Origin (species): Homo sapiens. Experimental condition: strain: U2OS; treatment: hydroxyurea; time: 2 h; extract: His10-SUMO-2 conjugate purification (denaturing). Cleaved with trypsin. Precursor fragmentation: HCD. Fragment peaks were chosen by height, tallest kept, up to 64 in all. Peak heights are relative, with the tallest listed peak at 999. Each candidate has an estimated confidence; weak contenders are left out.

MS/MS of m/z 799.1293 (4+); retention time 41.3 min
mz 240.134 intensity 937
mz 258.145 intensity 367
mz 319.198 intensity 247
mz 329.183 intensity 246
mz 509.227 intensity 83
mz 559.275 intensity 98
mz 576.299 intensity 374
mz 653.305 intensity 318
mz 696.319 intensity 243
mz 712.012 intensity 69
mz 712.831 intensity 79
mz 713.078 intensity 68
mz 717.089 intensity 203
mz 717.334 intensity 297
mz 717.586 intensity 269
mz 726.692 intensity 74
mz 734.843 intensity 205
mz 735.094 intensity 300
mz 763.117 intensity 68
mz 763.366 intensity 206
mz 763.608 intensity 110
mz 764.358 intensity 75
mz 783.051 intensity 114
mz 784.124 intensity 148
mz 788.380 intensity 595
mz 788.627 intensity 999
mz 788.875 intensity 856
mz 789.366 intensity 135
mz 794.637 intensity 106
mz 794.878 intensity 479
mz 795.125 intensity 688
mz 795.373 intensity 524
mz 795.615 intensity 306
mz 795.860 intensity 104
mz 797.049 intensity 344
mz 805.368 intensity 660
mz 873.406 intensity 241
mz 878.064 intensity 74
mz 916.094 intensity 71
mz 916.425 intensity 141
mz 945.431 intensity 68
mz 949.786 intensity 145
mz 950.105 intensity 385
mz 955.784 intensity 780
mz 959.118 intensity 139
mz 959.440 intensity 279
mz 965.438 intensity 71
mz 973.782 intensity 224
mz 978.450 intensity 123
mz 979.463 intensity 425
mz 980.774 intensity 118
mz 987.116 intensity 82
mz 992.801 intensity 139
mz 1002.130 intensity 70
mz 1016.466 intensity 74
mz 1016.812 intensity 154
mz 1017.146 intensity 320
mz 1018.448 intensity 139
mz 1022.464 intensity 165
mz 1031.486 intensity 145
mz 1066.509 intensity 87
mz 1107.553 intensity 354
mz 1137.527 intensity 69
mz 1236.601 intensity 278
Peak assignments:
240.13  b2-H2O
955.78  y26^3
795.13  p-NH3^4+i
805.37  y8
795.37  p-NH3^4+2i
794.88  p-NH3^4
979.46  y18^2
576.30  y5
258.15  b2
1107.55  b10
797.05  b21^3
1017.15  y28^3
653.31  y18^3
735.09  y27^4+i
717.33  y26^4+i
1236.60  b11
717.59  y26^4+2i
319.20  y3
329.18  b3
696.32  y19^3
873.41  b24^3
763.37  y28^4+i
734.84  y27^4
717.09  y26^4
916.43  b25^3+i
559.28  y5-NH3
509.23  y10^2
1016.47  b28^3
916.09  b25^3
763.12  y28^4
Best hit: [Carbamyl]-TIAPQNAPRDESRGRSSFYPDGGDQETAK (prob. 0.90)
Chemical formula: C132H205N43O50; Theoretical neutral mass: 3192.4820 Da; Share of listed intensity explained: 60%; Bond coverage: 11 of 28; Protein: Bcl-2-associated transcription factor 1 (BCLAF1, Q9NYF8); Protein positions: 304-332; Protein's organism: Homo sapiens; Precursor neutral mass: 3192.488 Da